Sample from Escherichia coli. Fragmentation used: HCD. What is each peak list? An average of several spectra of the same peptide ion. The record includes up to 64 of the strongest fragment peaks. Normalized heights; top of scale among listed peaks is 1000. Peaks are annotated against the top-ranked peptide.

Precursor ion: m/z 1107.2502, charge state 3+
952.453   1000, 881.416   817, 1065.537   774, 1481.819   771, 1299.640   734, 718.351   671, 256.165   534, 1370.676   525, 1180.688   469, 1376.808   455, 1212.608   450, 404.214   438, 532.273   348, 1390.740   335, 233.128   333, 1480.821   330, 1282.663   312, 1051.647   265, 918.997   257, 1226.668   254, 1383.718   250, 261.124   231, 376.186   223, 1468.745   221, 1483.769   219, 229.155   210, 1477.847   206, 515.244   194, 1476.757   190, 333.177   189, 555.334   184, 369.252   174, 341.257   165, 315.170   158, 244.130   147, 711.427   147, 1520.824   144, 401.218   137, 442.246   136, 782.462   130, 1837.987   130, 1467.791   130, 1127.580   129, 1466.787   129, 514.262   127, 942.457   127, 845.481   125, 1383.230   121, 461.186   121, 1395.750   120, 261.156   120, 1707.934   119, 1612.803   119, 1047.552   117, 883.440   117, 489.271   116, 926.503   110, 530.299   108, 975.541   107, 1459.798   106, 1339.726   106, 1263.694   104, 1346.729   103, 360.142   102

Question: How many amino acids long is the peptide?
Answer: The peptide is 30 residues long.

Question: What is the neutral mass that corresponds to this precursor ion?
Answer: 3318.729 Da, which is the difference m/z − 1.00728 multiplied by 3.

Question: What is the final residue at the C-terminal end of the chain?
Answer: That is lysine (K).

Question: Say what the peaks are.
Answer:
- y8, 952.45
- y7, 881.42
- y9, 1065.54
- y11, 1299.64
- y6, 718.35
- b3, 256.17
- y12, 1370.68
- b11, 1180.69
- b13, 1376.81
- y10, 1212.61
- y4, 404.21
- y5, 532.27
- b10, 1051.65
- b17(2+), 919.00
- y13, 1483.77
- b14, 1477.85
- y5-NH3, 515.24
- y3, 333.18
- b5, 555.33
- b4, 369.25
- a4, 341.26
- y3-H2O, 315.17
- b7, 711.43
- internal AALW, 442.25
- b8, 782.46
- y5-H2O, 514.26
- internal TTEE, 461.19
- internal FI, 261.16
- b16, 1707.93
- y14, 1612.80
- b18(2+), 975.54
- internal TEE, 360.14

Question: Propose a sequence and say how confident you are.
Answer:
  LAALWGVALREPVTTEELASFIAYWQAEGK (confidence 99%)

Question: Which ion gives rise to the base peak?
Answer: The annotation at m/z 952.453 is y8, which stands for the last 8 residues (AYWQAEGK), charge 1+.

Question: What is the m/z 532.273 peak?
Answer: It is y5 at m/z 532.273: the last 5 residues (QAEGK), charge 1+.

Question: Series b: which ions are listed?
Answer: b3, b4, b5, b7, b8, b10, b11, b13, b14, b16, b17 and b18.